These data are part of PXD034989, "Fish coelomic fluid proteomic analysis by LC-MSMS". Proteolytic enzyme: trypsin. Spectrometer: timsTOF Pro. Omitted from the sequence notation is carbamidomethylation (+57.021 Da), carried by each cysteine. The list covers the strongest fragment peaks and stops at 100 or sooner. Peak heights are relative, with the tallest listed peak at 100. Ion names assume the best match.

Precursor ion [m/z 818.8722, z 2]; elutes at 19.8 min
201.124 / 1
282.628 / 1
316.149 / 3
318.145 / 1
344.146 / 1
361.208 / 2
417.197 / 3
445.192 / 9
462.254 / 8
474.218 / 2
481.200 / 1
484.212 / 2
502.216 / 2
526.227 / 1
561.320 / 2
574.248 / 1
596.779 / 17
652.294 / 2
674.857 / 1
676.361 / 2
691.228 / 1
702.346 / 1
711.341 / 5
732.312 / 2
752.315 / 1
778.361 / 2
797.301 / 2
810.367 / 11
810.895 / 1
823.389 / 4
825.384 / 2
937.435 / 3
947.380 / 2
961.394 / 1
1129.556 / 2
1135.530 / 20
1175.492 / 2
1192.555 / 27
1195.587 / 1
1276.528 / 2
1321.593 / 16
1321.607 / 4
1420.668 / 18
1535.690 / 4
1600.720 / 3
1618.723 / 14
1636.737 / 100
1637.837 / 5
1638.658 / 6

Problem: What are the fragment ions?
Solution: precursor = 1636.74, y11 = 1192.56, y10 = 1135.53, y13 = 1420.67, y11++ = 596.78, y12 = 1321.59, precursor-NH3++ = 810.37, b4 = 445.19, y4 = 462.25, y7 = 823.39, y14 = 1535.69, a4 = 417.20, b3 = 316.15, y8 = 937.44, y3 = 361.21, y12-H2O++ = 652.29, b5 = 502.22, b5-H2O = 484.21, a5 = 474.22, y5 = 561.32, y6 = 676.36, b11 = 1175.49, b12 = 1276.53, internal DVE = 344.15, b9 = 961.39, internal VT = 201.12

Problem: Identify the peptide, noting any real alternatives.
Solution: TDVEGPTNM[+15.9949]DVTDVK, probability 99%

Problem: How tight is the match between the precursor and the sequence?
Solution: The calculated m/z comes out at 818.8722, for an error of 0.0 ppm.

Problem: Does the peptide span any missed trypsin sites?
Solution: There are none.

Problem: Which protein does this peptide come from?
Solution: Fibronectin (LOC110528732, A0A8K9XWQ9, Oncorhynchus mykiss), residues 1644 to 1658; the same sequence is also encoded elsewhere (other genes: 5).